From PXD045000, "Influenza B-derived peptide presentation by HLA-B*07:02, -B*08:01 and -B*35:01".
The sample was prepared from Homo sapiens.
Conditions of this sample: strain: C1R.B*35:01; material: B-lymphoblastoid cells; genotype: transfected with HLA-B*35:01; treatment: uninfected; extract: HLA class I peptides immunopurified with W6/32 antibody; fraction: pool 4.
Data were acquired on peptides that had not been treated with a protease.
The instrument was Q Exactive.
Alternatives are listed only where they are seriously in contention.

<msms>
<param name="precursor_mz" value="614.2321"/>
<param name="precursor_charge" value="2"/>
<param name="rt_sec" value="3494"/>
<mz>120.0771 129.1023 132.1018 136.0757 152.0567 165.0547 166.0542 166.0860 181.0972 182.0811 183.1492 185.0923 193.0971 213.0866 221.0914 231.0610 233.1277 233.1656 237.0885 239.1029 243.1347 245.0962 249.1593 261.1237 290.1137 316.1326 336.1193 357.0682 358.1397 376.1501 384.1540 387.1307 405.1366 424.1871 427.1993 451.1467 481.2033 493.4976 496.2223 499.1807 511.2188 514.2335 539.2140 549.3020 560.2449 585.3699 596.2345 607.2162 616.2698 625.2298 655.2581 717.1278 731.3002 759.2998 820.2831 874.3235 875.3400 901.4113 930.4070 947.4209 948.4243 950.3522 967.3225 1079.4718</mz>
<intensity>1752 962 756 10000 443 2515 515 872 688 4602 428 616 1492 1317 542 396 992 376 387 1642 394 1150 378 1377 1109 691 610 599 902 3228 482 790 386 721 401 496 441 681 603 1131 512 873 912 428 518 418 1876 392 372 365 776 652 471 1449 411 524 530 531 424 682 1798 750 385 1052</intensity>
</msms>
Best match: DPYYGYDDGY (0.99)
PTMs: none
Mass error: +7.5 ppm
Matched intensity: 54%
Bonds covered: 8 of 9
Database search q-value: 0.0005
Protein: Heterogeneous nuclear ribonucleoprotein R (HNRNPR, O43390)
Position in protein: 488-497
Taxon: Homo sapiens
Measured neutral mass: 1226.450 Da
Residues the ladder does not order: D1-P2
Fragment matches:
- Imm-Y, 136.0757
- y1, 182.0811
- a2, 185.0923
- b2, 213.0866
- y2-H2O, 221.0914
- internal DD, 231.0610
- internal PY-CO, 233.1277
- y2, 239.1029
- internal PY, 261.1237
- y3-H2O, 336.1193
- b3-H2O, 358.1397
- b3, 376.1501
- internal YYG, 384.1540
- internal PYY, 424.1871
- y4-H2O, 451.1467
- internal YGYD, 499.1807
- a4, 511.2188
- b4, 539.2140
- b5, 596.2345
- a6, 731.3002
- b6, 759.2998
- b7, 874.3235